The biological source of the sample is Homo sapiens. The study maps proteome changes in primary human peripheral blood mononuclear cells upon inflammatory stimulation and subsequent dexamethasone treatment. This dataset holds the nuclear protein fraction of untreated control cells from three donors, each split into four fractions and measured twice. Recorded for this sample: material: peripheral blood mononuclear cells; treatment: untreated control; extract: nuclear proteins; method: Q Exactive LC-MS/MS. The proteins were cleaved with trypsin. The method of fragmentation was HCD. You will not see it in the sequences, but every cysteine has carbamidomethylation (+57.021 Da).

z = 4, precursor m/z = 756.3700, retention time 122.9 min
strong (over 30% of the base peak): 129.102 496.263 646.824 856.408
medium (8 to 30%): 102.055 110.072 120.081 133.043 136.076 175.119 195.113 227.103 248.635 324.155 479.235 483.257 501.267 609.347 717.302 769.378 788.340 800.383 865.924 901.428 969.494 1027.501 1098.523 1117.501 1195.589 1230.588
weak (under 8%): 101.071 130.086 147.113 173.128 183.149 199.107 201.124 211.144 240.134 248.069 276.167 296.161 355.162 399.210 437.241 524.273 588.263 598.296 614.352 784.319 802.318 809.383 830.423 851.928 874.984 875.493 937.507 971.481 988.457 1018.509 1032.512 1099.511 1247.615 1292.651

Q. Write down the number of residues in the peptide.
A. Peptide length = 28 residues.

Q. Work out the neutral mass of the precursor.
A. 3021.451 Da. Working: subtract the proton mass 1.00728 from the m/z, then multiply by 4.

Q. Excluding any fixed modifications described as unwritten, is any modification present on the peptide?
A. The answer is no.

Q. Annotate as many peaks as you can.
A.
- y1, 175.119
- y3, 399.210
- y4, 496.263
- y4++, 248.635
- y5, 609.347
- y6, 769.378
- y7, 856.408
- y8, 969.494
- y10, 1195.589
- y10++, 598.296
- y11, 1292.651
- y11++, 646.824
- b6, 588.263
- b7, 717.302
- b8, 788.340
- b9, 901.428
- b10, 988.457
- b11, 1117.501
- b12, 1230.588
- b16++, 809.383
- b17++, 865.924
- b20++, 1027.501
- y4-NH3, 479.235
- b16-H2O++, 800.383
- internal LS-CO, 173.128
- internal LP-CO, 183.149
- internal PP, 195.113
- internal PE-CO, 199.107
- internal LS, 201.124
- internal LP, 211.144
- internal PE, 227.103
- internal SC, 248.069
- internal PPE, 324.155
- internal LPPE, 437.241
- internal PPELS, 524.273
- imm. E, 102.055
- imm. H, 110.072
- imm. C(cam), 133.043

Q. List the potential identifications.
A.
* KGDSEAEALSEIKDGSLPPELSCIPSHR, highly likely

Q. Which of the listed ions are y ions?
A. y1, y3, y4, y5, y6, y7, y8, y10 and y11.